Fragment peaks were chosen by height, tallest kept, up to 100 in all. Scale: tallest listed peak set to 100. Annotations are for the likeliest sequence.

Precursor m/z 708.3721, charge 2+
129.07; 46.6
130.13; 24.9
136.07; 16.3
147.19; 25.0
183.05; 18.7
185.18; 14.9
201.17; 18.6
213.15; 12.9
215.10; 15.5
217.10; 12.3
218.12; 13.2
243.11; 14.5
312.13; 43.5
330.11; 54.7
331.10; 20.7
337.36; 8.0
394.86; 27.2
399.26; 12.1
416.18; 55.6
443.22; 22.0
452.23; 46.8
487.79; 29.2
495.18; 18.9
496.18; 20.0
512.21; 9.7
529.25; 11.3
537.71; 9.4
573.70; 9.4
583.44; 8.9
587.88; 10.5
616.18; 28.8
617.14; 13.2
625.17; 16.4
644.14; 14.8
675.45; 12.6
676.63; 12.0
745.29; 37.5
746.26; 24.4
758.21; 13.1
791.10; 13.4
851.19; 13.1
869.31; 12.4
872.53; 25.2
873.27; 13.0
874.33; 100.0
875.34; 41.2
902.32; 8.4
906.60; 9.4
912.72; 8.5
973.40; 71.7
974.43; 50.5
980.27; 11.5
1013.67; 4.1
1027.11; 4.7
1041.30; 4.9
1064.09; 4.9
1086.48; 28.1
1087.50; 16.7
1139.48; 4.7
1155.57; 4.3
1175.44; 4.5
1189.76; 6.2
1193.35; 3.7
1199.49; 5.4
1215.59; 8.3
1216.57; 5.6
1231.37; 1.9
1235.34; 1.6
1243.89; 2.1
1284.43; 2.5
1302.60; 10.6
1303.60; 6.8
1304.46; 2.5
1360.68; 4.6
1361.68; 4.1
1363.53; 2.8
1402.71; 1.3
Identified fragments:
- y4, 416.18
- y5, 529.25
- y6, 616.18
- y7, 745.29
- y8, 874.33
- y9, 973.40
- y10, 1086.48
- y11, 1215.59
- y12, 1302.60
- b2, 201.17
- b3, 330.11
- b4, 443.22
- y2-NH3, 215.10
- y5-NH3, 512.21
- y12-H2O, 1284.43
- b2-H2O, 183.05
- b3-H2O, 312.13
- b8-H2O, 869.31
- y6+i, 617.14
- y8+i, 875.34
- y9+i, 974.43
- y10+i, 1087.50
- y11+i, 1216.57
- y12+i, 1303.60
Peptide: ISEIVEESLPSGR [high, 99%]
Mods: none
Monoisotopic mass: 1414.7304 Da
Intensity explained: 51%
Bonds covered: 9 of 12
Residues whose order the peaks leave open: P10-R13

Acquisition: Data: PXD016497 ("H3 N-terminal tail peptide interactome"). Organism: Xenopus laevis. Sample conditions: material: egg extract; extract: biotinylated H3.3 N-terminal tail peptide pull-down, streptavidin beads. The sample was digested using trypsin. The fragmentation method was HCD, and the measurements were made on Orbitrap Fusion. Fragment m/z values are accurate only to about 0.5.